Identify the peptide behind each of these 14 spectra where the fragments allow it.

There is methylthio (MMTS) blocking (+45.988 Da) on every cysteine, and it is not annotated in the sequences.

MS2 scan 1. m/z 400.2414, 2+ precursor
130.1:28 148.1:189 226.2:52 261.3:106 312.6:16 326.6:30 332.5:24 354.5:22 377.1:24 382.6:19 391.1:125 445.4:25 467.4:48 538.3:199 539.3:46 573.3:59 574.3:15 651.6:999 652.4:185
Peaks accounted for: 130.1 [y1-H2O], 148.1 [y1], 226.2 [b2], 261.3 [y2], 332.5 [y3], 354.5 [b3], 391.1 [precursor-H2O^2], 445.4 [y4], 467.4 [b4], 538.3 [b5], 539.3 [b5 iso1], 573.3 [y5], 574.3 [y5 iso1], 651.6 [b6]
Interpretation: KPQLALE with an M+1 precursor, probability 0.99
Matched intensity: 88% | Backbone bonds with an ion: 5 of 6 | Protein match: Myosin heavy chain (BEMITA_LOCUS1370, A0A9P0A0J6) | Protein's organism: Bemisia tabaci

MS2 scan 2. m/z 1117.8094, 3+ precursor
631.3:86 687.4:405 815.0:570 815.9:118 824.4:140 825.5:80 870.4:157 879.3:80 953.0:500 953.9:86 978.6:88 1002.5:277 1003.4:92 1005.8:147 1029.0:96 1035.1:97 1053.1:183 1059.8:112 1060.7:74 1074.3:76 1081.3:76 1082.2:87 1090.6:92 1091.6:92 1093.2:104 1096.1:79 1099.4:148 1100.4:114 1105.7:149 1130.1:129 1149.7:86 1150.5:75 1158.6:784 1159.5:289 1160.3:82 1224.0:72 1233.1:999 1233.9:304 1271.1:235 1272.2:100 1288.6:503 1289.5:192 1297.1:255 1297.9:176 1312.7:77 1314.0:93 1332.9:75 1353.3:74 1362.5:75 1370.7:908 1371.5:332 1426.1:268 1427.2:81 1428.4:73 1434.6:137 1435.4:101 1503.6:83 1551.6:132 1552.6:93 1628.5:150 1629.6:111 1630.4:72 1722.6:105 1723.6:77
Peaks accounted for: 687.4 [y6], 815.0 [y14^2], 824.4 [y7], 825.5 [y7 iso1], 870.4 [y15-H2O^2], 879.3 [y15^2], 953.0 [y16^2], 1002.5 [y17^2], 1005.8 [y26^3], 1053.1 [y18^2], 1074.3 [b9-H2O], 1081.3 [y19^2], 1130.1 [y20^2], 1149.7 [y21-H2O^2], 1158.6 [y21^2], 1224.0 [y22-H2O^2], 1233.1 [y22^2], 1288.6 [y11], 1289.5 [y11 iso1], 1297.1 [y23^2], 1370.7 [y24^2], 1434.6 [y25^2], 1551.6 [y27^2], 1722.6 [b15], 1723.6 [b15 iso1]
Interpretation: FTSFQFQCGPGTVFEPENESCVHPQLSSR with an M+1 precursor, probability 0.80; alternatively anything else, probability 0.20

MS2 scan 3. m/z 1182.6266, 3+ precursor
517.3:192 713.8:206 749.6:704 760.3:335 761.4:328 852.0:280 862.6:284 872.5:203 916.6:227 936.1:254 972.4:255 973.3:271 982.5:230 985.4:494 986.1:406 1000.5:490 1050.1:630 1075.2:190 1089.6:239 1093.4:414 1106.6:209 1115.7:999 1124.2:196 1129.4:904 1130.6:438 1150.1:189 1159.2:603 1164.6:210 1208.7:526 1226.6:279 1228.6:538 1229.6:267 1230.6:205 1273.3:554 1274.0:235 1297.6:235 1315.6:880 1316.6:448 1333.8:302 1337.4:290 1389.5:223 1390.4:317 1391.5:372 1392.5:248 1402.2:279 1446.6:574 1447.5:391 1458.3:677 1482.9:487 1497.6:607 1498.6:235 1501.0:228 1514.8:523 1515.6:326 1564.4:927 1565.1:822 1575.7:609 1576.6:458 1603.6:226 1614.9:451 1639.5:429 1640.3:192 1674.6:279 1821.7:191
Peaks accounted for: 517.3 [y5], 713.8 [b14^2], 862.6 [b17^2], 872.5 [y8], 936.1 [b18^2], 972.4 [b27^3], 985.4 [b19^2], 1000.5 [y9], 1050.1 [b20^2], 1089.6 [b11], 1093.4 [y30^3], 1106.6 [b21-H2O^2], 1115.7 [b21^2], 1124.2 [y20^2], 1129.4 [y10], 1130.6 [y10 iso1], 1150.1 [b22-H2O^2], 1159.2 [b22^2], 1208.7 [b23^2], 1226.6 [b12], 1228.6 [y11], 1229.6 [y11 iso1], 1273.3 [b24^2], 1297.6 [b13 or y12-H2O], 1315.6 [y12], 1316.6 [y12 iso1], 1333.8 [y24^2], 1337.4 [b25^2], 1446.6 [y13], 1447.5 [y13 iso1], 1458.3 [b27^2], 1482.9 [y27^2], 1497.6 [b15], 1498.6 [b15 iso1], 1514.8 [b28^2], 1564.4 [b29^2], 1575.7 [y14], 1576.6 [y14 iso1], 1614.9 [b30^2], 1639.5 [y30^2], 1674.6 [y15], 1821.7 [y16]
Interpretation: GPIPTDKVAPIHAEAPEFVEMSVEQEILVTGIK with an M+1 precursor, probability 0.90
Matched intensity: 73% | Backbone bonds with an ion: 21 of 32 | Protein match: ATP synthase subunit beta (BEMITA_LOCUS2140, A0A9P0A2J4) | Protein's organism: Bemisia tabaci

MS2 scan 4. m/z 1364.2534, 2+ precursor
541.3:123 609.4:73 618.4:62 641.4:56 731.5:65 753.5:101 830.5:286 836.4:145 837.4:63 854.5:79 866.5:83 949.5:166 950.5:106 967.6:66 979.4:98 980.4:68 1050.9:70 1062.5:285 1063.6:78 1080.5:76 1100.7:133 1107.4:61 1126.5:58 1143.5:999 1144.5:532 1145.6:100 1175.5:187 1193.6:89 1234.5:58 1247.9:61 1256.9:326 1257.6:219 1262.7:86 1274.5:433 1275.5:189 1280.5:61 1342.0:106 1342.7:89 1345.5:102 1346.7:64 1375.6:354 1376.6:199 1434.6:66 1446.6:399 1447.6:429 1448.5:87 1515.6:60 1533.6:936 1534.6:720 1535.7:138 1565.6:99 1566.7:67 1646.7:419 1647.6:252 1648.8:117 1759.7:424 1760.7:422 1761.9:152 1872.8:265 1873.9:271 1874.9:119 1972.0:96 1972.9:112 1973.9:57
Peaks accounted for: 830.5 [y7], 836.4 [b8-H2O], 854.5 [b8], 967.6 [b9], 1062.5 [b10-H2O], 1063.6 [b10-H2O iso1], 1080.5 [b10], 1126.5 [y10-NH3], 1143.5 [y10], 1144.5 [y10 iso1], 1175.5 [b11-H2O], 1193.6 [b11], 1256.9 [y23^2], 1262.7 [b12-H2O], 1274.5 [y11], 1275.5 [y11 iso1], 1280.5 [b12], 1375.6 [y12], 1376.6 [y12 iso1], 1434.6 [b14-H2O], 1446.6 [y13], 1447.6 [y13 iso1], 1515.6 [y14-H2O], 1533.6 [y14], 1534.6 [y14 iso1], 1565.6 [b15-H2O], 1646.7 [y15], 1647.6 [y15 iso1], 1759.7 [y16], 1760.7 [y16 iso1], 1872.8 [y17], 1873.9 [y17 iso1], 1972.0 [y18], 1972.9 [y18 iso1]
Interpretation: TLPTDVQVILLSATMPTDVLEVSKR with an M+1 precursor, probability 0.99
Matched intensity: 77% | Backbone bonds with an ion: 11 of 24 | Protein match: Eukaryotic initiation factor 4A (BEMITA_LOCUS11652, A0A9P0CFY4) | Protein's organism: Bemisia tabaci

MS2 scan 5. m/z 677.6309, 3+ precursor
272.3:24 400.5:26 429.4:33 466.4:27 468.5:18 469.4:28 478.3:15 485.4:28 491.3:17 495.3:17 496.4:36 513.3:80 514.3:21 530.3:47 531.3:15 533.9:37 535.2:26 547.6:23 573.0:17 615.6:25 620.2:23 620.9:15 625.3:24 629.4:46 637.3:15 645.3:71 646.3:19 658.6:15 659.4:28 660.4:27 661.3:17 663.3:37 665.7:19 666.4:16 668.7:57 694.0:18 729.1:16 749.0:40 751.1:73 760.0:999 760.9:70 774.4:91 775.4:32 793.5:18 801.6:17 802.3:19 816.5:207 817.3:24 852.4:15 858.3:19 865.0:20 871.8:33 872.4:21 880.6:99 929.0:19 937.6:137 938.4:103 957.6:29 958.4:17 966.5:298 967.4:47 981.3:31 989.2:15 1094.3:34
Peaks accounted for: 429.4 [y4], 530.3 [y5], 531.3 [y5 iso1], 629.4 [b11^2], 645.3 [y6], 646.3 [y6 iso1], 760.0 [y13^2], 774.4 [y7], 775.4 [y7 iso1], 816.5 [y14^2], 880.6 [y15^2], 937.6 [y8 or y16^2], 966.5 [y17^2], 981.3 [b9], 1094.3 [b10]
Interpretation: VGDQIPCAELYEDTPANK and a sodium ion in place of a proton (+21.982 Da), position not fixed by the fragments, probability 0.90
Protein match: Peroxiredoxin-5 (BEMITA_LOCUS13945, A0A9P0AQ96) | Protein's organism: Bemisia tabaci

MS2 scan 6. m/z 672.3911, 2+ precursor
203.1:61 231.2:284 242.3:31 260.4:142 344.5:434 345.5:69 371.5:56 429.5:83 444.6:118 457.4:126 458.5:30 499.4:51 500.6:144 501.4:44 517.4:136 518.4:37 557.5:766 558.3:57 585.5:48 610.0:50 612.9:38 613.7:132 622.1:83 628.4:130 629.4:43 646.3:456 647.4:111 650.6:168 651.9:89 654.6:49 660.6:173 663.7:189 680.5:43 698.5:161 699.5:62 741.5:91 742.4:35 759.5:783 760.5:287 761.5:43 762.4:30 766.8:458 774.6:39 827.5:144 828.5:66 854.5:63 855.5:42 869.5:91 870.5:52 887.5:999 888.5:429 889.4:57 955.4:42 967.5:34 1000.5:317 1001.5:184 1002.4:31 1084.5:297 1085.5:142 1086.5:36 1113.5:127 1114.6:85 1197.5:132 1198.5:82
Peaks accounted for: 203.1 [a2], 231.2 [b2], 242.3 [y2-H2O], 260.4 [y2], 444.6 [y7^2], 457.4 [b4], 458.5 [b4 iso1], 499.4 [y4-H2O], 517.4 [y4], 518.4 [y4 iso1], 557.5 [y9^2], 585.5 [b5], 622.1 [y10^2], 628.4 [y5-H2O], 646.3 [y5], 647.4 [y5 iso1], 663.7 [precursor-H2O^2], 680.5 [b6-H2O], 698.5 [b6], 699.5 [b6 iso1], 741.5 [y6-H2O], 759.5 [y6], 760.5 [y6 iso1], 827.5 [b7], 828.5 [b7 iso1], 869.5 [y7-H2O], 887.5 [y7], 888.5 [y7 iso1], 955.4 [b8], 1000.5 [y8], 1001.5 [y8 iso1], 1084.5 [b9], 1085.5 [b9 iso1], 1113.5 [y9], 1114.6 [y9 iso1], 1197.5 [b10], 1198.5 [b10 iso1]
Interpretation: TELIKIEQELK, probability 0.99
Matched intensity: 74% | Backbone bonds with an ion: 10 of 10 | Termini: one end was not made by the enzyme

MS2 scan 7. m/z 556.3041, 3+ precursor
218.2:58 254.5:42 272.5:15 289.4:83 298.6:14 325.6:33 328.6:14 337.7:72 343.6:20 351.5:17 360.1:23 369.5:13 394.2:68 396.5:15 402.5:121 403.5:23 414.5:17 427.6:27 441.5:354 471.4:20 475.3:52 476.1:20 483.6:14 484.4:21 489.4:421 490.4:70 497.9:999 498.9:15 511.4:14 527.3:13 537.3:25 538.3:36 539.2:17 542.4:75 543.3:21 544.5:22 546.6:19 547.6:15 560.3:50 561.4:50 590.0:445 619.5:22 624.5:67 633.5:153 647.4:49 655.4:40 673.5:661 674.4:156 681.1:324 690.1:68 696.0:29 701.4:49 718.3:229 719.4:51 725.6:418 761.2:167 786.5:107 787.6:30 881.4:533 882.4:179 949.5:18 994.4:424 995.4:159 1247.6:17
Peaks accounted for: no ion series assigned
Interpretation: not identified

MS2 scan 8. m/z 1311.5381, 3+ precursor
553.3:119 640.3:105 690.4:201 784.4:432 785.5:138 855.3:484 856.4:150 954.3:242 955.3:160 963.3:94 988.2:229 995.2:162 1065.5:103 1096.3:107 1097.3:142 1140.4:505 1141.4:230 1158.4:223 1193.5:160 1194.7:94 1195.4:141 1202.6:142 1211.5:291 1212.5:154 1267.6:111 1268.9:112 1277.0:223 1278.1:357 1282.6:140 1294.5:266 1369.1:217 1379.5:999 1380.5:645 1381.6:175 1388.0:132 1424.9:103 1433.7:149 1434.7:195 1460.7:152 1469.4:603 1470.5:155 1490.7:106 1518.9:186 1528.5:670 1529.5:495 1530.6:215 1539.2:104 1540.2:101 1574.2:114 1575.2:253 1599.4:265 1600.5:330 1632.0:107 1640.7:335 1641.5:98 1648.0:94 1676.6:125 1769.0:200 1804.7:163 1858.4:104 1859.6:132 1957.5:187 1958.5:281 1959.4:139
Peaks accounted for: 690.4 [y15^2], 784.4 [y8], 785.5 [y8 iso1], 855.3 [y9], 856.4 [y9 iso1], 954.3 [y10], 955.3 [y10 iso1], 988.2 [y21^2], 995.2 [b8], 1140.4 [y12], 1141.4 [y12 iso1], 1195.4 [b10], 1202.6 [b21^2], 1211.5 [y13], 1212.5 [y13 iso1], 1277.0 [b22^2], 1278.1 [y36^3], 1282.6 [y14], 1294.5 [y26^2], 1369.1 [y27^2], 1379.5 [y15], 1380.5 [y15 iso1], 1433.7 [y28^2], 1469.4 [y29^2], 1518.9 [y30^2], 1528.5 [y16], 1529.5 [y16 iso1], 1539.2 [b28^2], 1599.4 [y17], 1600.5 [b13], 1769.0 [y34^2], 1957.5 [b16], 1958.5 [b16 iso1]
Interpretation: VCM(+15.99)WADQVAECKQEEVGNGFACPAAGEVAGSSGSFSR with an M+1 precursor, probability 0.85; alternatively anything else, probability 0.15
Matched intensity: 70% | Backbone bonds with an ion: 18 of 36 | Protein match: Chitin-binding type-2 domain-containing protein (BEMITA_LOCUS8947, A0A9P0AEP4) | Protein's organism: Bemisia tabaci

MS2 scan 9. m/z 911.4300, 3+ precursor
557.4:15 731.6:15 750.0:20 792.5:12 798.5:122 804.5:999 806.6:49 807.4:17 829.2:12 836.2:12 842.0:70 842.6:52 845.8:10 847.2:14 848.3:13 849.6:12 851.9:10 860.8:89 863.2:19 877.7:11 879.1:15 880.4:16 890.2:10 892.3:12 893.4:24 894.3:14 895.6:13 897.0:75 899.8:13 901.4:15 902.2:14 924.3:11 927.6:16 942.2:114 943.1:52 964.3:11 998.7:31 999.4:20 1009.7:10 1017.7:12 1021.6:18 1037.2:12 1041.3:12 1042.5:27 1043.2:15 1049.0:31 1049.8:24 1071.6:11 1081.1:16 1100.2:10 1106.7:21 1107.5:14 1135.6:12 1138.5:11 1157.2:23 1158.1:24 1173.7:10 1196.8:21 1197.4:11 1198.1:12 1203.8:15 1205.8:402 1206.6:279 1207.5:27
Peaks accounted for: 804.5 [y22^3], 806.6 [y14^2], 842.0 [y23^3], 942.2 [y17^2], 998.7 [y18^2], 1049.0 [y19^2], 1106.7 [y20^2], 1157.2 [y21^2], 1196.8 [y22-H2O^2], 1205.8 [y22^2]
Interpretation: GCIPTDTIGTILEM(+15.99)MGHPQDAPTLR with an M+3 precursor, probability 0.45; alternatively GCIPTDTIGTILEMM(+15.99)GHPQDAPTLR with an M+3 precursor, probability 0.40
The fragments leave the site open.
Protein match: EF-hand domain-containing protein (BEMITA_LOCUS9117, A0A9P0F5Y6) | Protein's organism: Bemisia tabaci

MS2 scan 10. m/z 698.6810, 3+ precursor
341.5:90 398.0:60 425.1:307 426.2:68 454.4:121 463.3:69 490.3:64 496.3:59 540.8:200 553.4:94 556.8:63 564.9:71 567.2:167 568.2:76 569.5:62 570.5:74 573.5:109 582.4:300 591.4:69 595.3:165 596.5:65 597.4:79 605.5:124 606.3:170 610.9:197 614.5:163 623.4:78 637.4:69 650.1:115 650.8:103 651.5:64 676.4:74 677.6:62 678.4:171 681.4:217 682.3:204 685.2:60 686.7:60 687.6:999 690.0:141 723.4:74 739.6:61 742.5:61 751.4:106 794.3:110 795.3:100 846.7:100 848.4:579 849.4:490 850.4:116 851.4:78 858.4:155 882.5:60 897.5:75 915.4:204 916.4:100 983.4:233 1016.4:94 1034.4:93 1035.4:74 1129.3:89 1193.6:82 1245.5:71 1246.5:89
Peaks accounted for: 425.1 [y7^2], 553.4 [y10^2], 564.9 [b11-H2O^2], 614.5 [b12-H2O^2], 623.4 [b12^2], 751.4 [y6], 848.4 [y7], 983.4 [y18^2], 1034.4 [y9], 1035.4 [y9 iso1], 1245.5 [b12]
Interpretation: KMNQDLGNSASVPESYKPK with an M+1 precursor, probability 0.35; alternatively KMN(+0.98)QDLGNSASVPESYKPK, probability 0.10; alternatively KMNQDLGN(+0.98)SASVPESYKPK, probability 0.05; alternatively KMNQ(+0.98)DLGNSASVPESYKPK, probability 0.05; alternatively anything else, probability 0.45

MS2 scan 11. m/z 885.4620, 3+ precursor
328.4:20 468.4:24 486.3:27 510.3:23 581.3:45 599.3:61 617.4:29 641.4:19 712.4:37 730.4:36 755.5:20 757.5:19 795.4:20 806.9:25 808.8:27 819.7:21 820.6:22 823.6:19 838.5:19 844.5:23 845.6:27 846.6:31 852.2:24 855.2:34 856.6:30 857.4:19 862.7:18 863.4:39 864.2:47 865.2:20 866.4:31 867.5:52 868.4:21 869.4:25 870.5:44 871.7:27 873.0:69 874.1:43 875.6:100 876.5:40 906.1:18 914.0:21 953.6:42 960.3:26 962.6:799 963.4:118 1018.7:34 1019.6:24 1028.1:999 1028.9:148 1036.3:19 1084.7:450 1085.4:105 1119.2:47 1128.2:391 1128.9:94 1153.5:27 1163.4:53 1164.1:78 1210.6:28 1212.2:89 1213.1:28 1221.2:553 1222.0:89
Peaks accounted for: 486.3 [b5], 581.3 [b6-H2O], 599.3 [b6], 712.4 [b7-H2O], 730.4 [b7], 806.9 [y15^2], 856.6 [y16^2], 914.0 [y17^2], 962.6 [y18^2], 1028.1 [y19^2], 1084.7 [y20^2], 1128.2 [y21^2], 1212.2 [y23-H2O^2], 1221.2 [y23^2]
Interpretation: VIDASIMPDVVTGHTNTPTIMIAEK with an M+1 precursor, probability 0.90
Matched intensity: 64% | Backbone bonds with an ion: 8 of 24 | Protein match: Glucose-methanol-choline oxidoreductase N-terminal domain-containing protein (BEMITA_LOCUS12549, A0A9P0F9S9) | Protein's organism: Bemisia tabaci

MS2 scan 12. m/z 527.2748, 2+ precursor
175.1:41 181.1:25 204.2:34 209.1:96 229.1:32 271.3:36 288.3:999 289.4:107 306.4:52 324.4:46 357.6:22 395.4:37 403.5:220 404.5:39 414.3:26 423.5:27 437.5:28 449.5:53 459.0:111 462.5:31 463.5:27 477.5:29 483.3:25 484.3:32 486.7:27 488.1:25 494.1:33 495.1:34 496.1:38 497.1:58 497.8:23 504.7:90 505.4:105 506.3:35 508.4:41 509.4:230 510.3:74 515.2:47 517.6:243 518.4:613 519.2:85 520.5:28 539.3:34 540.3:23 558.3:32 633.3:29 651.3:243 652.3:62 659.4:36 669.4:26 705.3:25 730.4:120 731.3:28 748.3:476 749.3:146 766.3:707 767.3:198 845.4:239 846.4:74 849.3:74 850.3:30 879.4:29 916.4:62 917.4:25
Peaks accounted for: 175.1 [y1], 181.1 [a2], 209.1 [b2], 288.3 [y2], 403.5 [y3], 404.5 [y3 iso1], 459.0 [y8^2], 505.4 [b5-H2O], 518.4 [precursor-H2O^2], 633.3 [b6-H2O], 651.3 [b6], 652.3 [b6 iso1], 659.4 [y5], 730.4 [y6], 731.3 [y6 iso1], 748.3 [b7-H2O], 766.3 [b7], 767.3 [b7 iso1], 845.4 [y7], 846.4 [y7 iso1], 879.4 [b8], 916.4 [y8], 917.4 [y8 iso1]
Interpretation: HADAQKN(+0.98)LR, probability 0.99
Matched intensity: 68% | Backbone bonds with an ion: 7 of 8 | Protein match: Myosin heavy chain, muscle (BEMITA_LOCUS1370, A0A9P0A0Z4) | Protein's organism: Bemisia tabaci

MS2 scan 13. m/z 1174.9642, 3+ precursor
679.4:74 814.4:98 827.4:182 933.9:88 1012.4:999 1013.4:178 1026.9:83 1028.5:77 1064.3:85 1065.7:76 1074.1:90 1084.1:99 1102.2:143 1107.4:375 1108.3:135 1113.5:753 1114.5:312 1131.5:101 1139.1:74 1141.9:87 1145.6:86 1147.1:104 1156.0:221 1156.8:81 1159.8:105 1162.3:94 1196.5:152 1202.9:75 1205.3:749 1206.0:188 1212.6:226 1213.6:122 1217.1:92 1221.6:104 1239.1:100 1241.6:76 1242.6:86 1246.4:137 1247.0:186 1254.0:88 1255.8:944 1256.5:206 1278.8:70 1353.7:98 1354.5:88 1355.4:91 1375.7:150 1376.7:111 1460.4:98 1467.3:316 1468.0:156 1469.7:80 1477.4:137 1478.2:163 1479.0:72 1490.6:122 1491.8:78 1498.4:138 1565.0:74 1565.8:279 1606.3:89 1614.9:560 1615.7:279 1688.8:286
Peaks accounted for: 814.4 [y7], 827.4 [y14^2], 933.9 [y17^2], 1012.4 [y9], 1013.4 [y9 iso1], 1074.1 [b21^2], 1113.5 [y10], 1114.5 [y10 iso1], 1141.9 [y21^2], 1156.0 [b22^2], 1205.3 [b23^2], 1212.6 [y11], 1213.6 [y11 iso1], 1255.8 [b24^2], 1353.7 [b13], 1375.7 [y12], 1376.7 [y12 iso1], 1467.3 [b28^2], 1490.6 [y13], 1491.8 [y13 iso1], 1498.4 [y28^2], 1614.9 [b31^2]
Interpretation: KVTVVPSPAPTYISNTAAAYN(+0.98)YVTPTPQPVVFK with an M+1 precursor, probability 0.85; alternatively anything else, probability 0.15
Matched intensity: 56% | Backbone bonds with an ion: 13 of 32 | Protein match: Chitinase-like protein (A0A8K1P6M2) | Protein's organism: Bemisia tabaci

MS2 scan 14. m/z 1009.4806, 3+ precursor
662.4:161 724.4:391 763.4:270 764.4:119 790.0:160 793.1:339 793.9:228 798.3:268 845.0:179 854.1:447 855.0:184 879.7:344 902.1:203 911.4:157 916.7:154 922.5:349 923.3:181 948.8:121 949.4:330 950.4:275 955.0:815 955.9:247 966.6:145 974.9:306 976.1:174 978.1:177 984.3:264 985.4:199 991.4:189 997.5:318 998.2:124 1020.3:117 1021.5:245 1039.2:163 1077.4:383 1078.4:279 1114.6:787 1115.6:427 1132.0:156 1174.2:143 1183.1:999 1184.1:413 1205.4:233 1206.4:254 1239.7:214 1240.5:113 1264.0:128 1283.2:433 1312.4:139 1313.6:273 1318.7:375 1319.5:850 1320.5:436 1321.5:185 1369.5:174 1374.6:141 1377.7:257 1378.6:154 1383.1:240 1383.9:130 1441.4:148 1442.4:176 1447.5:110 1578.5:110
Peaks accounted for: 662.4 [y5], 724.4 [y12^2], 763.4 [y6], 764.4 [y6 iso1], 790.0 [b13^2], 793.1 [y13^2], 798.3 [b7], 845.0 [b14-H2O^2], 854.1 [b14^2], 879.7 [y22^3], 911.4 [b15^2], 949.4 [y7], 955.0 [y24^3], 974.9 [b16^2], 984.3 [b8], 985.4 [b8 iso1], 1020.3 [y8], 1021.5 [y17^2], 1039.2 [b18^2], 1077.4 [y9], 1078.4 [y9 iso1], 1114.6 [y18^2], 1132.0 [b19^2], 1183.1 [y19^2], 1205.4 [y10], 1239.7 [y20^2], 1264.0 [b21^2], 1283.2 [y21^2], 1312.4 [b11], 1313.6 [b22^2], 1318.7 [y22^2], 1319.5 [y11], 1320.5 [y11 iso1], 1377.7 [b23^2], 1383.1 [y23^2], 1441.4 [b12], 1447.5 [y12], 1578.5 [b13]
Interpretation: YPEASLHWAQEEHKNQGAWTYVQPR with an M+1 precursor, probability 0.90
Matched intensity: 69% | Backbone bonds with an ion: 21 of 24 | Protein match: 2-oxoglutarate dehydrogenase complex component E1 (BEMITA_LOCUS5149, A0A9P0F2D5) | Protein's organism: Bemisia tabaci

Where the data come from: Species of origin: Bemisia tabaci. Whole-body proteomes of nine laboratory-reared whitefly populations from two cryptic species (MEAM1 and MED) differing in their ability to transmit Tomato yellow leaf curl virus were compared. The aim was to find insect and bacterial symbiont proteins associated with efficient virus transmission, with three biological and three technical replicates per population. Conditions of this sample: material: whole adult insects; medium: cotton seedlings. The protease used was trypsin. Mass spectrometer used: LTQ Orbitrap Velos. Fragment tolerance: 0.5 m/z.